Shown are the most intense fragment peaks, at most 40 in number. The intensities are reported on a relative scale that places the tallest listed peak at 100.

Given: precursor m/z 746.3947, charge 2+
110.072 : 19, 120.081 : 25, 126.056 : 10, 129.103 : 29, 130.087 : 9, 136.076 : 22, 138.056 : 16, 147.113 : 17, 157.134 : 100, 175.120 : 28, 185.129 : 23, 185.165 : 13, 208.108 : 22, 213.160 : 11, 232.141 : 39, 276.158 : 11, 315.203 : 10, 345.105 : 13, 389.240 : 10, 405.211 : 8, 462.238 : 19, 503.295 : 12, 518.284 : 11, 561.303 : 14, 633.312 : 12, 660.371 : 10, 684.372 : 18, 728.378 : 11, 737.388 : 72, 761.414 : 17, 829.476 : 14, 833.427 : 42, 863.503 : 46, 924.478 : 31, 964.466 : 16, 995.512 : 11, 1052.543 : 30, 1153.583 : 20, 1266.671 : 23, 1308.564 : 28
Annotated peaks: 175.120 y1, 232.141 y2, 561.303 y5, 660.371 y6, 761.414 y7, 924.478 y8, 995.512 y9, 1052.543 y10, 1153.583 y11, 1266.671 y12, 208.108 b2-H2O, 737.388 p-H2O++, 136.076 Imm-Y
Best match: QPLTGAYTVTLDGR
Probability correct: 99%
PTMs: none
Molecular formula: C65H106N18O22
Theoretical neutral mass: 1490.7729 Da
Intensity explained: 38%
Bonds covered: 10 of 13
Protein's organism: Homo sapiens
Order taken from the database: Q1-P2, T10-D12

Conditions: Source species: Homo sapiens. Sample conditions: material: liver tissue; method: LC-MS/MS, Q Exactive HF. Fragmentation by HCD.